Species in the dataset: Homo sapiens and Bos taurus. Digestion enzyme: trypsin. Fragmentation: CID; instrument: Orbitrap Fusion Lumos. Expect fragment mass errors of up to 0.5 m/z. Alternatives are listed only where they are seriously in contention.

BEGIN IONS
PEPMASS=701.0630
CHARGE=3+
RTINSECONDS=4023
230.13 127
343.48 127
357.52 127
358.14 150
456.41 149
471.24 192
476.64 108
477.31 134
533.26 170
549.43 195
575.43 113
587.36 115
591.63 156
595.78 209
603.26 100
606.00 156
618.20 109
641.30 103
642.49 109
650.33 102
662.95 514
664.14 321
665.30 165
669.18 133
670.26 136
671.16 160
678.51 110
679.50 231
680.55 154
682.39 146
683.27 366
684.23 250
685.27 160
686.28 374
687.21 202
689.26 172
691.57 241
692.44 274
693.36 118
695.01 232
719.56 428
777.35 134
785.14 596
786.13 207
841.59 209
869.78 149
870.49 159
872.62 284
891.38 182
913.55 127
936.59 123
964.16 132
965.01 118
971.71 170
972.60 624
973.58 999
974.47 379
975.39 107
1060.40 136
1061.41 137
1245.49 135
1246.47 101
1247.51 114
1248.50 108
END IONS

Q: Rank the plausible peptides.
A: [TMT6plex]-QISRPSAAGINLMIGSTR
Match probability: 99%
Next best: none in contention

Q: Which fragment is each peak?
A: 358.14 is b1 | 471.24 is b2 | 533.26 is y5 | 549.43 is b9++ | 606.00 is b10++ | 662.95 is b11++ | 719.56 is b12++ | 777.35 is y7 | 785.14 is b13++ | 841.59 is b14++ | 870.49 is a6 or b15++ | 872.62 is y17++ | 891.38 is y8 | 913.55 is b16++ | 964.16 is b17++ | 1061.41 is y10